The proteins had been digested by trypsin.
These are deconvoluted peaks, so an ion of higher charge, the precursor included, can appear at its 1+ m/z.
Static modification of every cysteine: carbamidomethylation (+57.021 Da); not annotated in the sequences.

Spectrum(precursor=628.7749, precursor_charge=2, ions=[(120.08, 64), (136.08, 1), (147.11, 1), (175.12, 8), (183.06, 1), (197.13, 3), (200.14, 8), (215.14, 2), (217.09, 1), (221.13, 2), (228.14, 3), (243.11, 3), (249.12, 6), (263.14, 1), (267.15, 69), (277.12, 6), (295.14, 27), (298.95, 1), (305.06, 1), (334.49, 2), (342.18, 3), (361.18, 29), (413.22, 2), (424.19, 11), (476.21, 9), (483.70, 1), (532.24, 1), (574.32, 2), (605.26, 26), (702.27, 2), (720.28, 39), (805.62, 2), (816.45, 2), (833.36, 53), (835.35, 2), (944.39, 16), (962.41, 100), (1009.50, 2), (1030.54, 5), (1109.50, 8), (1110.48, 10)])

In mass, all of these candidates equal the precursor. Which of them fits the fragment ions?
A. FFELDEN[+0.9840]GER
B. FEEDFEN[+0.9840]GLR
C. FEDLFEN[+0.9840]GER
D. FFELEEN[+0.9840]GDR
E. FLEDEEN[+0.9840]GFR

A, which is FFELDEN[+0.9840]GER.

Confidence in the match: very strong
Explained peaks: 120.08 (imm. F), 175.12 (y1), 249.12 (int FE-CO), 267.15 (a2), 277.12 (int FE), 295.14 (b2), 361.18 (y3), 424.19 (b3), 476.21 (y4), 605.26 (y5), 702.27 (y6-H2O), 720.28 (y6), 833.36 (y7), 944.39 (y8-H2O), 962.41 (y8)